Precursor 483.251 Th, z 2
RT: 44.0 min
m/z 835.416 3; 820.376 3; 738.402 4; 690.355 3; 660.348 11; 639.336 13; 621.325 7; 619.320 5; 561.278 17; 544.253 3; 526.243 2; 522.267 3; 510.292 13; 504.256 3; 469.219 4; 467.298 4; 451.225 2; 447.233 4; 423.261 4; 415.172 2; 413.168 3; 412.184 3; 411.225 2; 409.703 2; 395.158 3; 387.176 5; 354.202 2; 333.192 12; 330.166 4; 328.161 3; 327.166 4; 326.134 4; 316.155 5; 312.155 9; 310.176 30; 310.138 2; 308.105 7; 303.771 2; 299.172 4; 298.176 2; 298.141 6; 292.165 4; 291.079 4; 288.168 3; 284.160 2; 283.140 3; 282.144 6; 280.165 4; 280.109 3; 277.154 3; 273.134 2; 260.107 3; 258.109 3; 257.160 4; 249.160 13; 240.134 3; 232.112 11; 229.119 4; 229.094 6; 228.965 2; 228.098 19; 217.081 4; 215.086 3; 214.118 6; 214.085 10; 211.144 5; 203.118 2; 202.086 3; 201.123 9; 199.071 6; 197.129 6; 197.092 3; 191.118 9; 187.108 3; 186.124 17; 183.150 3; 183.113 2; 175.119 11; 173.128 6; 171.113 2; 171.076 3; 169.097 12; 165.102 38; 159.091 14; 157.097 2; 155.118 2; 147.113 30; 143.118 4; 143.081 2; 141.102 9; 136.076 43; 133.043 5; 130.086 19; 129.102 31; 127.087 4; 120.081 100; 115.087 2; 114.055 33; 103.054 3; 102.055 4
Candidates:
* (+42.01)-ANVESLYK - 99%
PTMs: acetylation on the N-terminus | Molecular formula: C43H68N10O15 | Calculated monoisotopic mass: 964.4866 Da | Intensity explained: 35% | Bond coverage: 7 of 7 | Protein match: 26S proteasome non-ATPase regulatory subunit 8 (Rpn12, Q9V436) | Organism: Drosophila melanogaster | Measured neutral mass: 964.487 Da | Residues the ladder does not order: none
Peak assignments: 102.055 E immonium; 114.055 b1; 129.102 y1-18; 130.086 y1-17; 136.076 Y immonium; 147.113 y1; 228.098 b2; 292.165 y2-18; 299.172 a3; 310.138 b3-17; 310.176 y2; 312.155 internal-ESL-18; 327.166 b3; 330.166 internal-ESL; 423.261 y3; 510.292 y4; 621.325 y5-18; 639.336 y5; 738.402 y6; 835.416 y7-17

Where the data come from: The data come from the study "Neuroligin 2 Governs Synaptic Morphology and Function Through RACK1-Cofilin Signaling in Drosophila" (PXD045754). Sample: Drosophila melanogaster. Recorded for this sample: extract: affinity pull-down. Digested with trypsin. These are HCD spectra acquired on Q Exactive.